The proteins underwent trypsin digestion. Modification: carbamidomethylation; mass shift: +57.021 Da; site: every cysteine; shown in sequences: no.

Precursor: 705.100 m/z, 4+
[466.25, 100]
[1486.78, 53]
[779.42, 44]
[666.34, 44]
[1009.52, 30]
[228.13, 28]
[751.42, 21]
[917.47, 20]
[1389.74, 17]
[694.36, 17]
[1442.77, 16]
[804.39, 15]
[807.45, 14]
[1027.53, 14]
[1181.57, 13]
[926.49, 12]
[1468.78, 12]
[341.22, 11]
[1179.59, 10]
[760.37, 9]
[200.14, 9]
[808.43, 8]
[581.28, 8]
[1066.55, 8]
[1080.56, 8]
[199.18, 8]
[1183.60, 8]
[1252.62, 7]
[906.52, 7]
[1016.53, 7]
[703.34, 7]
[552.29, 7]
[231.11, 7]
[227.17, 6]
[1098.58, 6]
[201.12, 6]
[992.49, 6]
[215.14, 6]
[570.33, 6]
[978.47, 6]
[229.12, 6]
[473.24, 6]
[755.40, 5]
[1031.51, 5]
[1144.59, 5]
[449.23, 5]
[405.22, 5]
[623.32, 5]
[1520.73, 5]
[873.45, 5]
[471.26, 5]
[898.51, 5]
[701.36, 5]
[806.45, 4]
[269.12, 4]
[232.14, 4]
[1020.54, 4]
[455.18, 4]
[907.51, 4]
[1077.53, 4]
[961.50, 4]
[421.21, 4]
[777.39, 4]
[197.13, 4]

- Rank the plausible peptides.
  RTFFNIFTAAAGPGNADCVILDPHGR (99%)

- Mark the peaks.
  199.18,int IL-CO
200.14,int NI-CO
201.12,int LD-CO
227.17,int IL
228.13,int NI
229.12,int LD
232.14,y(2)
269.12,int PGN
405.22,b(3)
449.23,y(4)-NH3
466.25,y(4)
552.29,b(4)
581.28,y(5)
666.34,b(5)
694.36,y(6)
703.34,y(13)-H2O^2+
751.42,a(6)
779.42,b(6)
807.45,y(7)
906.52,y(8)
926.49,b(7)
1009.52,b(8)-H2O
1027.53,b(8)
1066.55,y(9)
1080.56,b(9)-H2O
1098.58,b(9)
1181.57,y(10)
1252.62,y(11)
1520.73,y(14)

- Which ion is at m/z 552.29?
  Ion: b(4). m/z: 552.29. Corresponds to the first 4 residues (RTFF), charge 1+.

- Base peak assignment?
  mz=466.25; ion=y(4); description=the last 4 residues (PHGR), charge 1+

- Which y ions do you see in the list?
  y2, y4, y5, y6, y7, y8, y9, y10, y11 and y14.